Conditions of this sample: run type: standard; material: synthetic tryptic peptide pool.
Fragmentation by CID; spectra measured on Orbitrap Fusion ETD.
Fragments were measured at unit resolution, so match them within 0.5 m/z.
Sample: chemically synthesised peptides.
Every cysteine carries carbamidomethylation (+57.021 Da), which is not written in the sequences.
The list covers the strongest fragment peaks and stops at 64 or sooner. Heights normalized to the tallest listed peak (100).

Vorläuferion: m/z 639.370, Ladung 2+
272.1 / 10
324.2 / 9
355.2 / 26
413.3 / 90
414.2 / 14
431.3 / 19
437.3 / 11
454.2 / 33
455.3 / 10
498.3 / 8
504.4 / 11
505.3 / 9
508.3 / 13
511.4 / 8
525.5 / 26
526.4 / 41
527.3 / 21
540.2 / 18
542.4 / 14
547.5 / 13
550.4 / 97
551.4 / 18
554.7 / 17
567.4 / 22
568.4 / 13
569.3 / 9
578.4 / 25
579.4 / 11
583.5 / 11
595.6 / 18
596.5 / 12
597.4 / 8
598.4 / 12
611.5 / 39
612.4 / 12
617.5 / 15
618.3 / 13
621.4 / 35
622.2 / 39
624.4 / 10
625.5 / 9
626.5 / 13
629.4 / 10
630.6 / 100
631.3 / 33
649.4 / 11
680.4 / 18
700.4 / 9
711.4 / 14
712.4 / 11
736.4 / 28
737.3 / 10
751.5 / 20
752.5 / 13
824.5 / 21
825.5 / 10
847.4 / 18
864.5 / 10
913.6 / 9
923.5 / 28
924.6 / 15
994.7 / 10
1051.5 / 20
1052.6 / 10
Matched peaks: {"y3": 355.2, "y4": 454.2, "y5": 567.4, "y6": 680.4, "y7": 751.5, "y8": 864.5, "b4": 414.2, "b5": 527.3, "b6": 598.4, "b7": 711.4, "b8": 824.5, "b9": 923.5, "b10": 994.7, "precursor-H2O 2+": 630.6, "y4 isotope": 455.3, "b8 isotope": 825.5, "b9 isotope": 924.6}
Best hit: GQDLLALIVAQH (prob. 0.99)
Molecular formula: C57H96N16O17; Monoisotopic mass: 1276.7139 Da; Intensity explained: 30%; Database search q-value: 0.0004; Peptide ends: one end was not made by the enzyme